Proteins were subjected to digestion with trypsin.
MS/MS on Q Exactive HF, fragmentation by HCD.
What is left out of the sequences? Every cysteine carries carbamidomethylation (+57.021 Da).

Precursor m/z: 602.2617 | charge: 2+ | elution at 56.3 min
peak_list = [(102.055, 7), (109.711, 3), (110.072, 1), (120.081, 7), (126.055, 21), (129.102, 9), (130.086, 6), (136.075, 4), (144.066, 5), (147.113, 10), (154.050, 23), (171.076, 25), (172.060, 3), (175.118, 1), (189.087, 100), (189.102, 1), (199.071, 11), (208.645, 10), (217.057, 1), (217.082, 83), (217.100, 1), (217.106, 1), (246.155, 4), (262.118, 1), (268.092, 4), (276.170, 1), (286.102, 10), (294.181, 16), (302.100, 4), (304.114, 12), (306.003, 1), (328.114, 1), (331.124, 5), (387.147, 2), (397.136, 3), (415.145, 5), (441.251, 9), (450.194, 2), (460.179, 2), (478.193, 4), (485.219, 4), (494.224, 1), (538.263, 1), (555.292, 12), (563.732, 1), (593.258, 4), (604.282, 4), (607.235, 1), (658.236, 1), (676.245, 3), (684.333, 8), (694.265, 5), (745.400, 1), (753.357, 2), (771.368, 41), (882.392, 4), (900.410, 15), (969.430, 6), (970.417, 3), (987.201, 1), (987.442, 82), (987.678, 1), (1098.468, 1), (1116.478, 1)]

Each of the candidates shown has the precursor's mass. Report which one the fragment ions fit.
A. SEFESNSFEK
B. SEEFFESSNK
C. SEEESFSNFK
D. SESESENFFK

Result: D, SESESENFFK. Matched b and y ions stand at 6 for A, 5 for B, 6 for C and 12 for D.

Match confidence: confident, 99%
Fragment annotation:
| m/z | ion |
|---|---|
| 102.055 | imm. E |
| 120.081 | imm. F |
| 129.102 | y1-H2O |
| 130.086 | y1-NH3 |
| 147.113 | y1 |
| 189.087 | a2 |
| 199.071 | b2-H2O |
| 217.082 | b2 |
| 262.118 | internal-NF |
| 276.170 | y2-H2O |
| 286.102 | b3-H2O |
| 294.181 | y2 |
| 304.114 | b3 |
| 331.124 | internal-SEN |
| 415.145 | b4-H2O |
| 441.251 | y3 |
| 478.193 | internal-SENF |
| 485.219 | y8-H2O++ |
| 494.224 | y8++ |
| 538.263 | y4-NH3 |
| 555.292 | y4 |
| 593.258 | precursor-H2O++ |
| 684.333 | y5 |
| 753.357 | y6-H2O |
| 771.368 | y6 |
| 882.392 | y7-H2O |
| 900.410 | y7 |
| 969.430 | y8-H2O |
| 970.417 | y8-NH3 |
| 987.442 | y8 |
| 1098.468 | y9-H2O |
| 1116.478 | y9 |